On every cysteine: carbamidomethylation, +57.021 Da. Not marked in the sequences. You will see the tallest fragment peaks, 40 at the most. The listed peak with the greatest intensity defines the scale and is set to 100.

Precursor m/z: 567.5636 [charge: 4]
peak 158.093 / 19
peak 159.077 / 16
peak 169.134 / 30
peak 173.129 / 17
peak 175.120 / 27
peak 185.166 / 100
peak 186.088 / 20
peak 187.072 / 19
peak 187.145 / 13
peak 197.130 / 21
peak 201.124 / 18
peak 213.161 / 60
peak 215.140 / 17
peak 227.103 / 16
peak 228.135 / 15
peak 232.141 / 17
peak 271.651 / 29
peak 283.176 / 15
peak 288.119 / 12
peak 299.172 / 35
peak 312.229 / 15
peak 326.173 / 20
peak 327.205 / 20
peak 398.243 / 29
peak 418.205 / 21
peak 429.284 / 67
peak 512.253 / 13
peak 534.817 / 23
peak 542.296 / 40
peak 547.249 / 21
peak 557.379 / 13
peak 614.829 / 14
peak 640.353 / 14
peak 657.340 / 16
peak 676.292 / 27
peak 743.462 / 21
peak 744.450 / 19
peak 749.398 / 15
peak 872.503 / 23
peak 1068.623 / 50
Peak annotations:
158.093,internal NA-CO
159.077,internal TG
169.134,internal PV-CO
185.166,a(2)
186.088,internal NA
187.072,internal GE
197.130,internal PV
213.161,b(2)
228.135,internal LN
283.176,internal KPG
288.119,internal TGE
299.172,internal LNA
326.173,internal PVE
327.205,b(3)
398.243,b(4)
429.284,y(4)
512.253,internal PVEW
534.817,y(9)(2+)
557.379,y(5)
614.829,y(10)(2+)
743.462,y(6)
872.503,y(7)
1068.623,y(9)
Peptide call: VLNALQTGELCPVEWKPGKK [good]
Modifications: only the fixed ones
Formula: C102H167N27O29S
Precursor mass error: +4.8 ppm
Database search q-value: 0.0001
Measured neutral mass: 2266.225 Da

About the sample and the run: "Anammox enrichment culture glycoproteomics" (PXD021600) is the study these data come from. The study covers Candidatus Kuenenia stuttgartensis and Candidatus Brocadia sapporoensis. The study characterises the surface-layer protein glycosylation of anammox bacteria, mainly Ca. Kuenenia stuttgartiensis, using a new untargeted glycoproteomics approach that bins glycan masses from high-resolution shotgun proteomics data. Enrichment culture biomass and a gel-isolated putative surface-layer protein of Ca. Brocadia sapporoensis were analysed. Sample details: material: enrichment culture biomass. Digested with trypsin. Which instrument and fragmentation? Q Exactive and HCD.